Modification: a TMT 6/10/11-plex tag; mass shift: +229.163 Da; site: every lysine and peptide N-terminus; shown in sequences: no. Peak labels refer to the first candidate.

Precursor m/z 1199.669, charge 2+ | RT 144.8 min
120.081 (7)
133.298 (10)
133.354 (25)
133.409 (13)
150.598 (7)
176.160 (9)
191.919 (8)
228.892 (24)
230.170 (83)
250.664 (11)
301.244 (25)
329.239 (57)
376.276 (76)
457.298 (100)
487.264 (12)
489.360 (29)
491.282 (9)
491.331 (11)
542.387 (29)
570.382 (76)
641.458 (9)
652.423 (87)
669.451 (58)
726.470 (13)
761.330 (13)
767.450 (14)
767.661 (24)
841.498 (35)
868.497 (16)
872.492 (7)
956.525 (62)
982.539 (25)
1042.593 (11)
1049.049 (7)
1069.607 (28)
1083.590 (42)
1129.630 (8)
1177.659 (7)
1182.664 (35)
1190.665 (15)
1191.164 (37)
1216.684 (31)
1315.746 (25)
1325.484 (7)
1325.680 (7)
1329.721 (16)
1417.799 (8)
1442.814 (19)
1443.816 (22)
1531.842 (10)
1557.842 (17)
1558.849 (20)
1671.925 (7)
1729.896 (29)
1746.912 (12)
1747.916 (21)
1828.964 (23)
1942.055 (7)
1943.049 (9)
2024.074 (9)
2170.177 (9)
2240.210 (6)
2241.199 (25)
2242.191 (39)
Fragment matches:
120.081 Imm-F
230.170 cleaved tag
301.244 a1
329.239 b1
376.276 y1
457.298 b2
489.360 y2
542.387 a3
570.382 b3
641.458 a4
652.423 y3
669.451 b4
726.470 b5
767.450 y4
841.498 b6
868.497 y5
956.525 b7
982.539 y6
1069.607 b8
1083.590 y7
1182.664 y8
1190.665 precursor-H2O^2+
1191.164 precursor-NH3^2+
1216.684 b9
1315.746 b10
1329.721 y9
1442.814 y10
1443.816 y10 isotope
1557.842 y11
1558.849 y11 isotope
1729.896 y13
1746.912 b14
1747.916 b14 isotope
1828.964 y14
1942.055 y15
1943.049 y15 isotope
Possible sequences:
1) VQIVGDDLFVTNTDYLK	0.99
Mods: only the fixed ones
Bonds covered: 16 of 16
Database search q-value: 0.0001
Protein match: Enolase (eno, A0A171JAF8)
Measured neutral mass: 2397.323 Da
Stretches of unproven order: none

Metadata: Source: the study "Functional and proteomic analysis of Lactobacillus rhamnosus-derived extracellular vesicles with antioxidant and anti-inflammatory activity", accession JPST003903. The sample under study is from Lacticaseibacillus rhamnosus. Recorded for this sample: strain: BS-Pro-8 (KCTC 15876BP); material: bacterial vesicles (extracellular vesicles and cell-derived vesicles, pooled); method: TMT 6-plex, nano-LC C18, Orbitrap Exploris 480; tmt channels: extracellular vesicles and cell-derived vesicles. Digestion of the proteins employed trypsin. The peptide ions were fragmented by HCD.